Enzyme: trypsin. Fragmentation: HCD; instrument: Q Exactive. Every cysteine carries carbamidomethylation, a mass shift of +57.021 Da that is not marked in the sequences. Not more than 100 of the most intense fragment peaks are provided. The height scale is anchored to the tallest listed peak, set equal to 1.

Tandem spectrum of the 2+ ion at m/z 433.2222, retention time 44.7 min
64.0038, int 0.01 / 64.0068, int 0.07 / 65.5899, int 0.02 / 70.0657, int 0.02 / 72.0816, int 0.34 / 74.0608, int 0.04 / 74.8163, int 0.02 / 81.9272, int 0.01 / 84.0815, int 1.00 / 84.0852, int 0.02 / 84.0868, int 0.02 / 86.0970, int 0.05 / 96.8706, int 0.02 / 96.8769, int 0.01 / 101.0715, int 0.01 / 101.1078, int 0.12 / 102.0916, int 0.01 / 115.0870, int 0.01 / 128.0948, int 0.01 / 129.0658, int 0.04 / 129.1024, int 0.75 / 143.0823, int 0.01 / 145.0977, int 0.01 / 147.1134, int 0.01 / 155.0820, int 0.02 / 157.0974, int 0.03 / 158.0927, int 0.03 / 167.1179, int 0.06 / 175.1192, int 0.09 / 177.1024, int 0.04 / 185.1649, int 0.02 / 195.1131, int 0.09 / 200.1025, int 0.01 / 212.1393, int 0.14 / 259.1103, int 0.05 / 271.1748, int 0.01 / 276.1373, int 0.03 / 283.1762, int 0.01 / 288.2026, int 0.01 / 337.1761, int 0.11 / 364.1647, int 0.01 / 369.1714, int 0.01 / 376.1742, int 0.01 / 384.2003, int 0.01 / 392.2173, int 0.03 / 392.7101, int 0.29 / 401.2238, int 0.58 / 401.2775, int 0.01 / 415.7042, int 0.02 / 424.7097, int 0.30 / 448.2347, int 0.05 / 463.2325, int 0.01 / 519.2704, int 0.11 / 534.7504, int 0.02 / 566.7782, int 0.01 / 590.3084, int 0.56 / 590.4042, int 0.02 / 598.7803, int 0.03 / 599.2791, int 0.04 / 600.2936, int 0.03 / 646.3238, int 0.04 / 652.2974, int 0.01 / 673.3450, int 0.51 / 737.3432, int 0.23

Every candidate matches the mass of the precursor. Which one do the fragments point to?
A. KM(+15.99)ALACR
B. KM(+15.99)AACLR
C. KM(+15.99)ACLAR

Result: B, KM(+15.99)AACLR.

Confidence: 99%
Ion assignments: 84.0815 -> imm. K-NH3 | 86.0970 -> imm. L/I | 101.1078 -> a1 | 158.0927 -> y1-NH3 | 175.1192 -> y1 | 212.1393 -> b2-CH4SO | 259.1103 -> b2-NH3 | 271.1748 -> y2-NH3 | 276.1373 -> b2 | 283.1762 -> b3-CH4SO | 288.2026 -> y2 | 337.1761 -> y6-CH4SO++ | 369.1714 -> y6++ | 401.2238 -> parent-CH4SO++ | 424.7097 -> parent-NH3++ | 448.2347 -> y3 | 519.2704 -> y4 | 590.3084 -> y5 | 673.3450 -> y6-CH4SO | 737.3432 -> y6